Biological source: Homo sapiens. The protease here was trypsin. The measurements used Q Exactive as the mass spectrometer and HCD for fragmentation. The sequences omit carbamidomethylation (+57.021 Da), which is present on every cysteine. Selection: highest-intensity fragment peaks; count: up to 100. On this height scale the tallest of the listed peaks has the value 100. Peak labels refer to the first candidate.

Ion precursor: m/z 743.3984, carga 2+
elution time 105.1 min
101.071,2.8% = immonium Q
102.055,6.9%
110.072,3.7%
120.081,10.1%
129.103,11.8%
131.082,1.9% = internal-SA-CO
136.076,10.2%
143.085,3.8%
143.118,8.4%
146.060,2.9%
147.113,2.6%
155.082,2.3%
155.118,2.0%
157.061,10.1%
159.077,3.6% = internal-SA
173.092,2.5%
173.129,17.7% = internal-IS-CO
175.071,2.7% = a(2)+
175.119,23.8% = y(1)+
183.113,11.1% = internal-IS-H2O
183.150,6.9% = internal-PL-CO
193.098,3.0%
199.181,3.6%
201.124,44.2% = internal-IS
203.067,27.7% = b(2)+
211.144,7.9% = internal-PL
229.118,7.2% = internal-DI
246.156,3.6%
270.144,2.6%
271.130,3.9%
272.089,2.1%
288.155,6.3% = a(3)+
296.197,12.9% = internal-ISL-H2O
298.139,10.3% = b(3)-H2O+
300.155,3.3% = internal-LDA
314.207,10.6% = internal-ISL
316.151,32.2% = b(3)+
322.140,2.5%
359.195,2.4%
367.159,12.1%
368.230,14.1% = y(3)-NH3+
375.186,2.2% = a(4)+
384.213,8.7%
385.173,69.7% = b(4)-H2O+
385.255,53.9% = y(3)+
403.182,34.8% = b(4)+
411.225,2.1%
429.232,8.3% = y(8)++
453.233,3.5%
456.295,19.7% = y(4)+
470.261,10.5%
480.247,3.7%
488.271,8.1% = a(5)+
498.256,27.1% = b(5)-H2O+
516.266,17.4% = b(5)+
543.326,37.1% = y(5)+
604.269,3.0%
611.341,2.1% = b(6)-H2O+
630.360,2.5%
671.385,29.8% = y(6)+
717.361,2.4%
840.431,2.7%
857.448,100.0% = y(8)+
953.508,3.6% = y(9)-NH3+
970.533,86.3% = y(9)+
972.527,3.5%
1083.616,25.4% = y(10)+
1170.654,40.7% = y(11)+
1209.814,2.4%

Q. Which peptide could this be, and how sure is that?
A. SDISLLDAQSAPLR
ID confidence: 99%

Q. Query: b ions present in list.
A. b2, b3, b4 and b5.

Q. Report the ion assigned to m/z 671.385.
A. Assignment for m/z 671.385: y(6)+, i.e. the last 6 residues (QSAPLR), charge 1+.

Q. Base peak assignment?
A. Peak m/z 857.448 -> y(8)+: the last 8 residues (DAQSAPLR), charge 1+.